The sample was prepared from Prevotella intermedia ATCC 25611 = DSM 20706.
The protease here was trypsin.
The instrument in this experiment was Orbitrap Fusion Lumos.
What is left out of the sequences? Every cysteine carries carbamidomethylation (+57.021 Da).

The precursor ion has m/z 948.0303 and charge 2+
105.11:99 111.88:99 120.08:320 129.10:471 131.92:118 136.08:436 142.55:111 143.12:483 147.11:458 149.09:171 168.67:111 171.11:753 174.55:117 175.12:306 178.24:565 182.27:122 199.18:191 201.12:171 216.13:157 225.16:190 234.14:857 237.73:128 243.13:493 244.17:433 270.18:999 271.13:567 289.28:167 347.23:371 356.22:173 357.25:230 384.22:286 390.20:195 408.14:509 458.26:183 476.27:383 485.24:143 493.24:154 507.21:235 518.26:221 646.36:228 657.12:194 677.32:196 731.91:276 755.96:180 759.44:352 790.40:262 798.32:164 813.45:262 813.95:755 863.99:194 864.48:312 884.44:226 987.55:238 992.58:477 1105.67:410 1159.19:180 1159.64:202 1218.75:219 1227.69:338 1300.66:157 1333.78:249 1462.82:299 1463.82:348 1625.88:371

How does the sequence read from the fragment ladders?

Precursor neutral mass is 1894.046 Da (m/z 948.0303, charge state 2+).

For the y series, read from the C-terminus and start from water plus a proton (19.018):
y1 147.11: +128.09 = K
y2 234.14: +87.03 = S
y3 347.23: +113.09 = L/I
y4 476.27: +129.04 = E
y? 864.48: +388.21 = a gap of unknown composition
y? 992.58: +128.10 = K
y? 1105.67: +113.09 = L/I
y? 1218.75: +113.08 = L/I
y? 1333.78: +115.03 = D
y? 1462.82: +129.04 = E
y? 1625.88: +163.06 = Y
MH+ minus the last y ion: 269.17 = perhaps L/I + R (order unknown)

The b ladder begins at 1.007 (a proton) and is read from the N-terminus:
b2 171.11: +170.10 = perhaps A + V, or G + L/I (order unknown)
b3 270.18: +99.07 = V
b? 677.32: +407.14 = a gap of unknown composition
b? 790.40: +113.08 = L/I
b? 1159.64: +369.24 = a gap of unknown composition

Across the two ladders, b 1159.64 to the complement of y 864.48: 128.06 = Q
Across the two ladders, b 1159.64 to the complement of y 476.27: 260.15 = perhaps F + L/I (order unknown)

The steps fix <170.10>VYEDLLKQ<260.15>ELSK, where a mass stands for residues that they leave open. L is written for L/I.

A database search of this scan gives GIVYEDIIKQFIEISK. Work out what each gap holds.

GI accounts for the 170.10 gap (calc. 170.106).
FI accounts for the 260.15 gap (calc. 260.152).
Total: 1894.045 Da calculated, 1894.046 Da from the precursor.

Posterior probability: 99%
Assignments:
b3: 270.18
y2: 234.14
b2: 171.11
internal YED: 408.14
internal IE: 243.13
a2: 143.12
y8: 992.58
y1-18: 129.10
y1: 147.11
immonium Y: 136.08
y9: 1105.67
y4: 476.27
y13: 1625.88
y3: 347.23
y12 isotope: 1463.82
immonium F: 120.08
y7: 864.48
y12: 1462.82
y12^2: 731.91
b7: 790.40
y13^2: 813.45
y11: 1333.78
internal VYED: 507.21
internal QFIE: 518.26
y10: 1218.75
b10: 1159.64
b6: 677.32
internal FIE: 390.20
y4-18: 458.26
internal IEI: 356.22
internal IS: 201.12
y2-18: 216.13